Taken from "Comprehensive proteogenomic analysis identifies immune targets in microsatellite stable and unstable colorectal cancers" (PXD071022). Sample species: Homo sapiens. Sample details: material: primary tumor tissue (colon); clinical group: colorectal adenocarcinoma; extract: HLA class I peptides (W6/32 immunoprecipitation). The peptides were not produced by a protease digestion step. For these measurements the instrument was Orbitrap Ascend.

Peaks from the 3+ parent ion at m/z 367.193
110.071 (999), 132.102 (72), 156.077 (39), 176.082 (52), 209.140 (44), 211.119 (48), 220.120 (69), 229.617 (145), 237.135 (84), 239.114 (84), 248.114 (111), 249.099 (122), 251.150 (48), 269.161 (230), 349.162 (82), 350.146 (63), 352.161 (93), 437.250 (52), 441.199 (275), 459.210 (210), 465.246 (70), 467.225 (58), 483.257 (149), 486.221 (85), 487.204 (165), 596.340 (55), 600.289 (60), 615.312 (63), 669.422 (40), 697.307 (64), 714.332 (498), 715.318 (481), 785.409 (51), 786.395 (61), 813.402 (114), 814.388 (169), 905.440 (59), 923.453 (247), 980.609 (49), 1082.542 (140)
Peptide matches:
#1 QHTHIDVHI, 0.99
Modified residues: none | Chemical formula: C48H74N16O14 | Calculated mass: 1098.5570 Da | Bonds covered: 4 of 8 | From protein: Transmembrane protein 176A (TMEM176A, Q96HP8) | Protein positions: 15-23 | Stretches of unproven order: Q1-H4, D6-V7
Peak assignments: y1 +I = 132.102, y2 +H = 269.161, y4 +DV = 483.257, y5 +I = 596.340, y2-H2O = 251.150, y4-H2O = 465.246, b2-H2O = 248.114, b2-NH3 = 249.099, b3-H2O = 349.162, b3-NH3 = 350.146, b4-H2O = 486.221, b4-NH3 = 487.204, b5-NH3 = 600.289, b6-H2O = 714.332, b6-NH3 = 715.318, b7-H2O = 813.402, b7-NH3 = 814.388, int VH-CO = 209.140, int HT-CO = 211.119, int VH = 237.135, int HT = 239.114, int DVH = 352.161, int THID = 467.225, Imm-H = 110.071